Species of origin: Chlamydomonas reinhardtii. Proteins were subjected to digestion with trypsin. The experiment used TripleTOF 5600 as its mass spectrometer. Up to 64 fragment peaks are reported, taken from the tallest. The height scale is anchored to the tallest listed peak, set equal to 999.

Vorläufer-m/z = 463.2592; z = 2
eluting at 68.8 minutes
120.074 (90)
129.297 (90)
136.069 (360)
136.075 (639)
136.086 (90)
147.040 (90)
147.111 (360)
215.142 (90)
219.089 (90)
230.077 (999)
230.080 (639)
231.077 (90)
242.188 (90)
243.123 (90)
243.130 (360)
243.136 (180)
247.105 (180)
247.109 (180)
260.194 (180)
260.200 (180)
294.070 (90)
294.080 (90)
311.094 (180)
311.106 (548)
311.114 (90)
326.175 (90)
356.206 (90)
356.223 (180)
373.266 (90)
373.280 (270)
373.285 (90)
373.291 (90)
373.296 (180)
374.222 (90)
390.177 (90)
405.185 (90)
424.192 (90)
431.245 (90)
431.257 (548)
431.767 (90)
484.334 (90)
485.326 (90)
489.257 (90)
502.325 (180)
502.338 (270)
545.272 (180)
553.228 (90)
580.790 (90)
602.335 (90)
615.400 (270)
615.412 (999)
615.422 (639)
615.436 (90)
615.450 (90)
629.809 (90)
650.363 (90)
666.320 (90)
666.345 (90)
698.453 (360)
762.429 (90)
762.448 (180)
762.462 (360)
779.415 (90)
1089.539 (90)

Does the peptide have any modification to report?
Yes, this peptide has oxidation on M2.

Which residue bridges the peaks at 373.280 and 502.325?
The difference is 129.045, which corresponds to glutamate (E), residue mass 129.043.

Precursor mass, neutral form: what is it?
That works out to 924.504 Da: (m/z − 1.00728) × 2.

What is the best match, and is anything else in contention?
YM[Oxidation]LELLK (prob. 99%)

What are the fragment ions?
m/z 147.111: y1
m/z 260.194: y2
m/z 373.280: y3
m/z 502.325: y4
m/z 615.412: y5
m/z 762.448: y6
m/z 311.106: b2
m/z 424.192: b3
m/z 553.228: b4
m/z 666.320: b5
m/z 779.415: b6
m/z 242.188: y2-H2O
m/z 247.109: b2-CH4SO
m/z 431.257: p-CH4SO^2+
m/z 136.075: immonium Y

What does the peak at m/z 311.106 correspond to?
Assignment for m/z 311.106: b2, i.e. the first 2 residues (YM), charge 1+.